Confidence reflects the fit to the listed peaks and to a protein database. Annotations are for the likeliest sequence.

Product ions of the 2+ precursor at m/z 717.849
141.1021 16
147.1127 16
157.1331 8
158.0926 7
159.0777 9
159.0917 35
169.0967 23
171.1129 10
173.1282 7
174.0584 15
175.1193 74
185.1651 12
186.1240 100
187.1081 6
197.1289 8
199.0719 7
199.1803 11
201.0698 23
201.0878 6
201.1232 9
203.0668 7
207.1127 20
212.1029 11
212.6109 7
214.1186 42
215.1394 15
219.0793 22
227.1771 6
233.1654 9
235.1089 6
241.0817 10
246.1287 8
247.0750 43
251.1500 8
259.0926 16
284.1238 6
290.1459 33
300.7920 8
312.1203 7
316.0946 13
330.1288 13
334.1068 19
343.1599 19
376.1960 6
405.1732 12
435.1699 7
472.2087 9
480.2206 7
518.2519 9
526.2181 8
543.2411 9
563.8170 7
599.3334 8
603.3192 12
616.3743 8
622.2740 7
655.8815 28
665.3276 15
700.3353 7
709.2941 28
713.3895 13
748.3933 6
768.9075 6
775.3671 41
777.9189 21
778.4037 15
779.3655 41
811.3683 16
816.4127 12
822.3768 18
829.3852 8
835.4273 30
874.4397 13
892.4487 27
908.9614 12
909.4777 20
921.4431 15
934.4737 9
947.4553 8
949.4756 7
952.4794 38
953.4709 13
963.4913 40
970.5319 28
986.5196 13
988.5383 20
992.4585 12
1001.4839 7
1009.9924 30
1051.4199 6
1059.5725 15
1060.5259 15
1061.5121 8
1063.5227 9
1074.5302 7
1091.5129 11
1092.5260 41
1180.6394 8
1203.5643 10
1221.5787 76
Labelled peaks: y(1)-NH3 at 158.0926, y(1) at 175.1193, a(2) at 186.1240, b(2) at 214.1186, y(2) at 290.1459, int EEA-H2O at 312.1203, int EEA at 330.1288, b(3) at 343.1599, y(3) at 405.1732, b(4) at 472.2087, y(4) at 518.2519, b(5)-NH3 at 526.2181, b(5) at 543.2411, y(5) at 665.3276, y(6) at 779.3655, y(7)-H2O at 874.4397, y(7) at 892.4487, y(8) at 963.4913, y(9)-H2O at 1074.5302, y(9) at 1092.5260, y(10)-H2O at 1203.5643, y(10) at 1221.5787
Assignment: NVEEAINFIN[+0.9840]DR
Assignment confidence: 99%
Formula: C61H95N17O23
Theoretical neutral mass: 1433.6787 Da
Bonds covered: 10 of 11
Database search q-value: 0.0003
Precursor neutral mass: 1433.683 Da
Order not shown by the fragments: N1-V2

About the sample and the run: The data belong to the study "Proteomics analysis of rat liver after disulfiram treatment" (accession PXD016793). The sample was obtained from Rattus norvegicus. The sample: strain: Sprague-Dawley; material: liver; treatment: disulfiram; dose: 100 mg/kg body weight; medium: standard diet; time: 12 weeks. Proteins were proteolysed with trypsin. Mass spectrometer Q Exactive, fragmentation HCD.